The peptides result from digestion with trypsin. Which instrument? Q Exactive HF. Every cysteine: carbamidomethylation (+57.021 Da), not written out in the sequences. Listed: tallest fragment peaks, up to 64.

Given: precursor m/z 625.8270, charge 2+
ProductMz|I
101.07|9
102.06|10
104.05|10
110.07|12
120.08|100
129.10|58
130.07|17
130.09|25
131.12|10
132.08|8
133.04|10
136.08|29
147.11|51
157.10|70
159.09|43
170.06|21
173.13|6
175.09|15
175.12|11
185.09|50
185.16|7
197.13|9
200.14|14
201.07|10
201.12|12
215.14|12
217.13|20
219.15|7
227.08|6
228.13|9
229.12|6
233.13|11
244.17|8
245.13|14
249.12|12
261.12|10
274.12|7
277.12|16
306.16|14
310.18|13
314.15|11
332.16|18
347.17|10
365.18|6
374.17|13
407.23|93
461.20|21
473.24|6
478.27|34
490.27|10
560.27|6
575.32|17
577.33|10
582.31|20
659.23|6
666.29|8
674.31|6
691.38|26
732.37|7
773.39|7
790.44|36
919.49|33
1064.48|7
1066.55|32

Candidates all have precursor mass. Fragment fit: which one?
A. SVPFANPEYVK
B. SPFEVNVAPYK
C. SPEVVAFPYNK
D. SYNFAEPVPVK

B - SPFEVNVAPYK.

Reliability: 0.99
Annotation: 147.11 [y(1)]; 310.18 [y(2)]; 407.23 [y(3)]; 478.27 [y(4)]; 577.33 [y(5)]; 691.38 [y(6)]; 790.44 [y(7)]; 919.49 [y(8)]; 1066.55 [y(9)]; 582.31 [y(10)²⁺]; 185.09 [b(2)]; 332.16 [b(3)]; 461.20 [b(4)]; 560.27 [b(5)]; 674.31 [b(6)]; 773.39 [b(7)]; 129.10 [y(1)-H2O]; 130.09 [y(1)-NH3]; 314.15 [b(3)-H2O]; 157.10 [a(2)]; 201.12 [int. EV-CO]; 217.13 [int. PF-CO]; 229.12 [int. EV]; 233.13 [int. PY-CO]; 245.13 [int. PF]; 249.12 [int. FE-CO]; 261.12 [int. PY]; 277.12 [int. FE]; 374.17 [int. PFE]; 473.24 [int. PFEV]; 102.06 [imm. E]; 120.08 [imm. F]; 136.08 [imm. Y]